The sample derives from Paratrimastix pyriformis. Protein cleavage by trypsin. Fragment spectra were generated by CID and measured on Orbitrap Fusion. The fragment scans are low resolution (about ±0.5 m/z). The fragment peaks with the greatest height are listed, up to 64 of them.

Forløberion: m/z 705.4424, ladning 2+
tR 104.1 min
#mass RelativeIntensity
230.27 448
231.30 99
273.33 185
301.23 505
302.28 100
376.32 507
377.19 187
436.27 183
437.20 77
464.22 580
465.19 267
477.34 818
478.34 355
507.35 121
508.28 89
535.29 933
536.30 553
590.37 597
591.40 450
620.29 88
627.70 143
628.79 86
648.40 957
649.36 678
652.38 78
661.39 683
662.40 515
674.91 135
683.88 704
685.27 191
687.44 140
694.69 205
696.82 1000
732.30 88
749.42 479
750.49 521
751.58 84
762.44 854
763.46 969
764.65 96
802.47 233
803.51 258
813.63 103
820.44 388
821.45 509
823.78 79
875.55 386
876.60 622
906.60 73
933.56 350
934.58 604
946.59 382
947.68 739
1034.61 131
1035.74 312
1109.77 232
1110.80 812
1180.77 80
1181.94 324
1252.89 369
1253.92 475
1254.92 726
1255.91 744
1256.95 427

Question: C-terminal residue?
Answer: Lysine, i.e. K.

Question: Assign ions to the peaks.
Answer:
  376.32 y1 +K(tmt)
  477.34 y2 +T
  590.37 y3 +L
  661.39 y4 +A
  762.44 y5 +T
  875.55 y6 +L
  946.59 y7 +A
  1109.77 y8 +Y
  301.23 b1 +(tmt)-A
  464.22 b2 +Y
  535.29 b3 +A
  648.40 b4 +L
  749.42 b5 +T
  820.44 b6 +A
  933.56 b7 +L
  1034.61 b8 +T
  802.47 b6-18
  273.33 a1
  436.27 a2
  507.35 a3
  377.19 y1+i
  478.34 y2+i

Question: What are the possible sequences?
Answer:
* (tmt)-AYALTALTK(tmt), 0.99

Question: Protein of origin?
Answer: AP-1 complex subunit gamma (PAPYR_5154, A0ABQ8UI29), residues 596 to 604.

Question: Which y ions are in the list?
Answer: y1, y2, y3, y4, y5, y6, y7 and y8.

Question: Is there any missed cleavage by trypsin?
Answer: Zero missed sites.

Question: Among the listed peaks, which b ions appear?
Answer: b1, b2, b3, b4, b5, b6, b7 and b8.